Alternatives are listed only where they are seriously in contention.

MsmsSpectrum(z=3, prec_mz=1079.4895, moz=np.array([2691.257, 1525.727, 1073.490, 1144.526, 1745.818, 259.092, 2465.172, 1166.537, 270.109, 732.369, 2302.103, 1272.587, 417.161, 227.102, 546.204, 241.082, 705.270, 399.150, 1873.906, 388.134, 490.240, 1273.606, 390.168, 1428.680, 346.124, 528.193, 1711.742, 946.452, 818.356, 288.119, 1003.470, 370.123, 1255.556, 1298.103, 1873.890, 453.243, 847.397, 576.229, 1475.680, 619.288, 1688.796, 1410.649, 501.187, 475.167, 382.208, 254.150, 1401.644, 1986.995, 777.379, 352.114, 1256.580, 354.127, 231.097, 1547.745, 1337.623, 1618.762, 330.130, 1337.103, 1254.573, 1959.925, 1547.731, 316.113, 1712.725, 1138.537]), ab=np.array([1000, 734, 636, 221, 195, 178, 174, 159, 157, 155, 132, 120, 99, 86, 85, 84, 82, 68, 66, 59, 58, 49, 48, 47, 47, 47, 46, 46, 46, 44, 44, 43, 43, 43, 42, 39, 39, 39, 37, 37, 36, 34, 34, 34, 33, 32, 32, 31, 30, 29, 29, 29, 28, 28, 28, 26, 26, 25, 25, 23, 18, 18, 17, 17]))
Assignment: ASEEEPEYGEEIKGYPGVQAPEDLEWER, almost certain, 99%
Modified residues: none
Precursor mass error: -0.1 ppm
Bond coverage: 18 of 27
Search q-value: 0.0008
Protein's organism: Homo sapiens
Annotated peaks:
490.240 y3
619.288 y4
732.369 y5
847.397 y6
1073.490 y8
1144.526 y9
1272.587 y10
1428.680 y12
1525.727 y13
1688.796 y14
1745.818 y15
1873.906 y16
1986.995 y17
2302.103 y20
2465.172 y21
2691.257 y23
1410.649 y24++
288.119 b3
417.161 b4
546.204 b5
1711.742 b15
1254.573 y10-H2O
1255.556 y10-NH3
1337.623 y23-NH3++
1401.644 y24-H2O++
270.109 b3-H2O
399.150 b4-H2O
528.193 b5-H2O
227.102 internal-EP
231.097 internal-EE-CO
241.082 internal-EE-H2O
254.150 internal-PGV
259.092 internal-EE
316.113 internal-GEE
346.124 internal-SEE
370.123 internal-EEE-H2O
382.208 internal-PGVQ
388.134 internal-EEE
390.168 internal-PEY
453.243 internal-PGVQA
475.167 internal-SEEE
576.229 internal-PEYGE
705.270 internal-PEYGEE

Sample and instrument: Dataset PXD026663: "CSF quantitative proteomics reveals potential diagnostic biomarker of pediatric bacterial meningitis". Source organism: Homo sapiens. The digesting enzyme was trypsin. Data were collected on Q Exactive. Note that fragments of known charge are reported as if singly charged.